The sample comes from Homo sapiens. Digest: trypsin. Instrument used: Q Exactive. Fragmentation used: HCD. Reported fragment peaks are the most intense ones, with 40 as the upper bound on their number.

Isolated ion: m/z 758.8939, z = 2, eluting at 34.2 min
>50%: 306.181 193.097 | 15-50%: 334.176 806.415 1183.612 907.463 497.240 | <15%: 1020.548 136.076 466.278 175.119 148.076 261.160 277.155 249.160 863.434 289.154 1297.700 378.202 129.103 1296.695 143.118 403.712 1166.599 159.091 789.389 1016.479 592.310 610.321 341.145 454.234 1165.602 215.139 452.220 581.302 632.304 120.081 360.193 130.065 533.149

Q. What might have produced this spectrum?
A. [Carbamidomethyl]-YLYLTPQDYKR
ID confidence: highly likely
Alternative assignments: none found

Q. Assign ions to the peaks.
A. 136.076 = Y immonium | 175.119 = y1 | 193.097 = a1 | 215.139 = int. LT | 249.160 = int. LY-CO | 277.155 = int. LY | 306.181 = a2 | 334.176 = b2 | 341.145 = int. PQD | 360.193 = int. YLT-H2O | 378.202 = int. YLT | 403.712 = y6++ | 454.234 = y7++ | 466.278 = y3 | 497.240 = b3 | 581.302 = y4 | 592.310 = y9++ | 610.321 = b4 | 632.304 = int. PQDYK | 789.389 = y6-NH3 | 806.415 = y6 | 907.463 = y7 | 1020.548 = y8 | 1165.602 = y9-H2O | 1166.599 = y9-H2O 13C | 1183.612 = y9 | 1296.695 = y10 | 1297.700 = y10 13C